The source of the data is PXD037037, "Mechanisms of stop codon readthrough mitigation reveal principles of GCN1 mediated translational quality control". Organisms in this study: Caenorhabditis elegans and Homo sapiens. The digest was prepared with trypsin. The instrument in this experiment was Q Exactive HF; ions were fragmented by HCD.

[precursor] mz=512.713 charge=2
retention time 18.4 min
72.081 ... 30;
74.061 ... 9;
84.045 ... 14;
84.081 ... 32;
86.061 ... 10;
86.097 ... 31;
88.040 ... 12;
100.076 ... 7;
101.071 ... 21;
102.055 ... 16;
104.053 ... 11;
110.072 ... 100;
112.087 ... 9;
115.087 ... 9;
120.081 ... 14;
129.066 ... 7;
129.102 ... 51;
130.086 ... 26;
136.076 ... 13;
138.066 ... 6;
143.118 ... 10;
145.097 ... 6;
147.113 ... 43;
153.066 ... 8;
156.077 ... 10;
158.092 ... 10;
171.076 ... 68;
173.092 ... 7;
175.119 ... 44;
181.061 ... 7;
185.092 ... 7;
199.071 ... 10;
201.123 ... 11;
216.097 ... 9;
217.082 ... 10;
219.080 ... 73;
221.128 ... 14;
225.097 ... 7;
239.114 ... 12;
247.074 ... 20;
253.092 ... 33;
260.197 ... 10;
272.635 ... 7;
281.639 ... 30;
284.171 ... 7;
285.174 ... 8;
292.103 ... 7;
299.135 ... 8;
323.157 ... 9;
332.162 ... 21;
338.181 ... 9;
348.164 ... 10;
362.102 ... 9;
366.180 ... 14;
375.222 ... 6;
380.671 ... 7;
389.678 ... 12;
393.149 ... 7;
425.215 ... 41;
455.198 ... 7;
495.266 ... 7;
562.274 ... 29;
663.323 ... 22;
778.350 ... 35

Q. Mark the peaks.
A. y1 +R = 175.119, y2 +Y = 338.181, y3 +S = 425.215, y4 +H = 562.274, y4(2+) = 281.639, y5 +T = 663.323, y5(2+) = 332.162, y6 +D = 778.350, y6(2+) = 389.678, y7(2+) +M = 455.198, b2 +DM = 247.074, b3 +D = 362.102, y1-NH3 = 158.092, y4-H2O(2+) = 272.635, y5-H2O(2+) = 323.157, y6-H2O(2+) = 380.671, a1 = 88.040, a2 = 219.080, int DT-H2O = 199.071, int DT = 217.082, int HS = 225.097, int TH = 239.114, imm. T = 74.061, imm. M = 104.053, imm. H = 110.072, imm. R-NH3 = 112.087, imm. Y = 136.076

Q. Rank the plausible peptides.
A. DMDTHSYR (0.99)

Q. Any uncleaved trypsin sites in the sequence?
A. No, none.

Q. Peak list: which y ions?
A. y1, y2, y3, y4, y5, y6 and y7.

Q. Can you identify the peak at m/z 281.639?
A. The peak at m/z 281.639 belongs to y4(2+), i.e. the last 4 residues (HSYR), charge 2+.